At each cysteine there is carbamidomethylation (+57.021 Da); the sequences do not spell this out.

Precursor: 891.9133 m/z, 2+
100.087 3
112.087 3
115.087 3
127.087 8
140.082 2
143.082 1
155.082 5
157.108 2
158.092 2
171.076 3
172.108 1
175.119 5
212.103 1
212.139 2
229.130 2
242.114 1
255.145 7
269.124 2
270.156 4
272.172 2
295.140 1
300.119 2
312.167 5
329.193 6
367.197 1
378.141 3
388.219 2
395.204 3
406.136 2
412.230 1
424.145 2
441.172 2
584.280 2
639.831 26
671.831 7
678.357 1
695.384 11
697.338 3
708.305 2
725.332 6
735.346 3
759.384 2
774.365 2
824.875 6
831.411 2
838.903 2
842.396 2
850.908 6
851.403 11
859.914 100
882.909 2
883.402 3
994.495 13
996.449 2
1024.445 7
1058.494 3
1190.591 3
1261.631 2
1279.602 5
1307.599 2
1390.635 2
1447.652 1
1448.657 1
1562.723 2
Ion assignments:
112.09: Imm-R-NH3
127.09: a2
155.08: b2
157.11: y1-H2O
158.09: y1-NH3
175.12: y1
255.15: y2-NH3
269.12: b3
272.17: y2
300.12: internal-P[Oxidation]GE
312.17: y3-NH3
329.19: y3
412.23: y4-CH4SO
424.15: b5-NH3
441.17: b5
639.83: y13-CH4SO^2+
671.83: y13^2+
695.38: y7-CH4SO
697.34: a8
708.31: b8-NH3
725.33: b8
759.38: y7
859.91: prec-CH4SO^2+
882.91: prec-H2O^2+
883.40: prec-NH3^2+
994.50: y10-CH4SO
996.45: a11
1024.45: b11
1058.49: y10
1279.60: a14
1307.60: b14
1390.64: b15-CH4SO
1447.65: b16-CH4SO
1448.66: b16-CH4SO M+1
Call: GPNGDAGRP[Oxidation]GEP[Oxidation]GLM[Oxidation]GPR
Match probability: 0.70
Neutral mass: 1781.812 Da

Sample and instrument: The biological material was derived from Homo sapiens. Laser capture microdissection of IFM or fascicle from 8 µm longitudinal sections, in-solution tryptic digestion, nanoLC (Ultimate 3000) on Q Exactive Orbitrap MS/MS. Sample conditions: material: anterior tibialis tendon; extract: fascicle (laser capture). Enzyme: trypsin. These spectra were measured on Q Exactive.